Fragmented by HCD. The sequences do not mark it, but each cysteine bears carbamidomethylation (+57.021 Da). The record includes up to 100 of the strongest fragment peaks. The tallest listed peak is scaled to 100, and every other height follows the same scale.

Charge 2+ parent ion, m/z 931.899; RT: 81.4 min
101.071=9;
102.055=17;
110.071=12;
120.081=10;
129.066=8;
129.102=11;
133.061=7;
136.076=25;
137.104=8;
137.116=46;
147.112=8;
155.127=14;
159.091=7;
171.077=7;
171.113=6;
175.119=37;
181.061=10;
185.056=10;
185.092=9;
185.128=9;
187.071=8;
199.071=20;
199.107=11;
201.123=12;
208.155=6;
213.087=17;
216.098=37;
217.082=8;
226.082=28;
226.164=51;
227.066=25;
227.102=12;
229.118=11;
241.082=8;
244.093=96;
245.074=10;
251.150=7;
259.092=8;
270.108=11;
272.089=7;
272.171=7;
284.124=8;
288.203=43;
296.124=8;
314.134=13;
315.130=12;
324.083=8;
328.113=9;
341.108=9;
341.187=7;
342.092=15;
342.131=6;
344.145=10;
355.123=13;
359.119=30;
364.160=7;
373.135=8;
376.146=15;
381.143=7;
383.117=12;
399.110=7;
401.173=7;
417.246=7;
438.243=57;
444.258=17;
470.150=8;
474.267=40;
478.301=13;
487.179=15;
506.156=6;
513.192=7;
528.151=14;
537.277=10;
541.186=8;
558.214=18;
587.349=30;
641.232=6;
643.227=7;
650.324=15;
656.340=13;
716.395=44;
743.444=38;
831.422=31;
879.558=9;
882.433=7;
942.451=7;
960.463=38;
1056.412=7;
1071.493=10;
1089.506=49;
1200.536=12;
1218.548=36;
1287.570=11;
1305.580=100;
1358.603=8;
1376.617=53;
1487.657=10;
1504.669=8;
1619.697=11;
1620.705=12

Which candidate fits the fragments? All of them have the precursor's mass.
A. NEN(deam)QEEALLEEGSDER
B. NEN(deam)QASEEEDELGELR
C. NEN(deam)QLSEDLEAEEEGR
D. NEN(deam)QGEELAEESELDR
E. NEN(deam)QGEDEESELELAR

B, which is NEN(deam)QASEEEDELGELR.

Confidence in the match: secure
Peak labels:
175.119 y(1)
288.203 y(2)
417.246 y(3)
474.267 y(4)
587.349 y(5)
716.395 y(6)
831.422 y(7)
960.463 y(8)
1089.506 y(9)
1218.548 y(10)
1305.580 y(11)
1376.617 y(12)
1504.669 y(13)
1619.697 y(14)
244.093 b(2)
359.119 b(3)
487.179 b(4)
558.214 b(5)
942.451 y(8)-H2O
1071.493 y(9)-H2O
1200.536 y(10)-H2O
1287.570 y(11)-H2O
1358.603 y(12)-H2O
1487.657 y(13)-NH3
226.082 b(2)-H2O
227.066 b(2)-NH3
341.108 b(3)-H2O
342.092 b(3)-NH3
470.150 b(4)-NH3
541.186 b(5)-NH3
216.098 a(2)
171.113 internal-LG
187.071 internal-GE
199.071 internal-SE-H2O
217.082 internal-SE
241.082 internal-EE-H2O
245.074 internal-EN(deam)
259.092 internal-EE
315.130 internal-N(deam)QA
355.123 internal-EN(deam)Q-H2O
373.135 internal-EN(deam)Q
101.071 imm(Q)
102.055 imm(E)
1620.705 y(14) isotope